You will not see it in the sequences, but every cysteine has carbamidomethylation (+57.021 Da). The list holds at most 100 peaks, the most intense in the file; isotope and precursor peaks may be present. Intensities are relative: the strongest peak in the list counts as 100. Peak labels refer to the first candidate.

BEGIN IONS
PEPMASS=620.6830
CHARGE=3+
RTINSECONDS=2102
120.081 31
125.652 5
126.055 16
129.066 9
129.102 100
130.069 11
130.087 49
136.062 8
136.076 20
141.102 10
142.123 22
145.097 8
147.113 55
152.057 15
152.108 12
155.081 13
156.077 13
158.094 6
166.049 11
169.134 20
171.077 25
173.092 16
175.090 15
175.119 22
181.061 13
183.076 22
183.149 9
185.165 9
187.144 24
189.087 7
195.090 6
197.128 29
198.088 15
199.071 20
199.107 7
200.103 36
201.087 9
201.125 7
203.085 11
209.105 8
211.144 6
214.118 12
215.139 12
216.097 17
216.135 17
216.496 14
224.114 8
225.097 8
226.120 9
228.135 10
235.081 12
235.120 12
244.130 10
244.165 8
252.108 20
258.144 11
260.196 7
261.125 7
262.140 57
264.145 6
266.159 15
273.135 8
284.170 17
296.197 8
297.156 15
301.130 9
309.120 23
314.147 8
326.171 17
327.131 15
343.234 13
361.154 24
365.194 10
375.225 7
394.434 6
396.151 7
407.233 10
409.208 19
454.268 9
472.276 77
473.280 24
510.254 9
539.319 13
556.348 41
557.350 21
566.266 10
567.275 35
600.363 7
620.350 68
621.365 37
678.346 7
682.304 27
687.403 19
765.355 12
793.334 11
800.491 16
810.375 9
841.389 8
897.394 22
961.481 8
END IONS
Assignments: 129.102 is y(1)-H2O | 130.087 is y(1)-NH3 | 147.113 is y(1) | 183.076 is b(2)-NH3 | 200.103 is b(2) | 244.130 is y(2)-H2O | 262.140 is y(2) | 296.197 is PVV internal | 314.147 is b(3) | 326.171 is PID internal | 365.194 is LNH internal | 375.225 is y(3) | 454.268 is y(4)-H2O | 472.276 is y(4) | 473.280 is y(4) M+1 | 600.363 is y(5) | 687.403 is y(6) | 765.355 is b(7) | 800.491 is y(7) | 961.481 is b(9)
Match: AQNLNHSPVVISKPIDK
Confidence in the match: almost certain
Chemical formula: C82H138N24O25
Calculated monoisotopic mass: 1859.0265 Da
Matched intensity: 32%
Bond coverage: 11 of 16
From protein: Type VI secretion system tube protein Hcp (PMI0733, B4ET45)
Location: 51-67
Species: Proteus mirabilis
Observed mass: 1859.027 Da
Order not fixed by the main ion series: A1-Q2, L4-S7, P8-V9

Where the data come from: Organisms in this study: Candida albicans and Proteus mirabilis HI4320. Experimental condition: strain: HI4320; medium: KBM cell culture medium; treatment: none (unconditioned medium); time: 5 h. Proteolytic enzyme: trypsin. These spectra were measured on Q Exactive HF.